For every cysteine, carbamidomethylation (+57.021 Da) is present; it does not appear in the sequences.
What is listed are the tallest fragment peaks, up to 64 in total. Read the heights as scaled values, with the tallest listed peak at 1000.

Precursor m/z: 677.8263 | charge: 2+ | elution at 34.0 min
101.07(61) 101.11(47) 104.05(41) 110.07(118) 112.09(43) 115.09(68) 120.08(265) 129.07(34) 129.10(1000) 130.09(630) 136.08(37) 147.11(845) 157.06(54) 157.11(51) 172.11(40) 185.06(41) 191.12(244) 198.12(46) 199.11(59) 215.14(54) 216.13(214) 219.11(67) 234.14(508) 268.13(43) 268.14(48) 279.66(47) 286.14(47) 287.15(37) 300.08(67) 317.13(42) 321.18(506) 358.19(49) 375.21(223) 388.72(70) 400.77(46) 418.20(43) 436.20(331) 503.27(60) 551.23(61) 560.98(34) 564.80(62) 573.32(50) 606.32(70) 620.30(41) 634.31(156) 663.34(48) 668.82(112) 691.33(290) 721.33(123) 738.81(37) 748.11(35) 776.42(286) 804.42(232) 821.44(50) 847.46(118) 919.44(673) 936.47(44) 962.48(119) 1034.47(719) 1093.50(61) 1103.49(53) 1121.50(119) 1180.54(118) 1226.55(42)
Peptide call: AFRQMGIDDSSK
Match confidence: almost certain, 99%
Alternatives: nothing close
Elemental formula: C56H91N17O20S | Error: +2.5 ppm | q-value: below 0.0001 | From protein: Adenylate cyclase type 6 (Adcy6, Q01341) | Observed mass: 1353.638 Da | Order taken from the database: A1-F2
Peak labels: 101.07 = imm Q; 101.11 = imm K; 104.05 = imm M; 112.09 = imm R-17; 120.08 = imm F; 129.10 = y1-18; 130.09 = y1-17; 147.11 = y1; 191.12 = a2; 216.13 = y2-18; 219.11 = b2; 234.14 = y2; 286.14 = internal GID; 317.13 = internal QMG; 321.18 = y3; 358.19 = b3-17; 375.21 = b3; 418.20 = y4-18; 436.20 = y4; 503.27 = b4; 551.23 = y5; 606.32 = a5; 634.31 = b5; 663.34 = a6; 668.82 = precursor-18^2+; 691.33 = b6; 721.33 = y7; 776.42 = a7; 804.42 = b7; 919.44 = b8; 1034.47 = b9; 1093.50 = a10; 1103.49 = b10-18; 1121.50 = b10

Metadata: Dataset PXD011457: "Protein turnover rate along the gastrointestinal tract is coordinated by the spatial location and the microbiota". Derived from Mus musculus. Conditions of this sample: fraction: SAX fraction pH 11. Proteins were subjected to digestion with trypsin. Peptide fragmentation: HCD.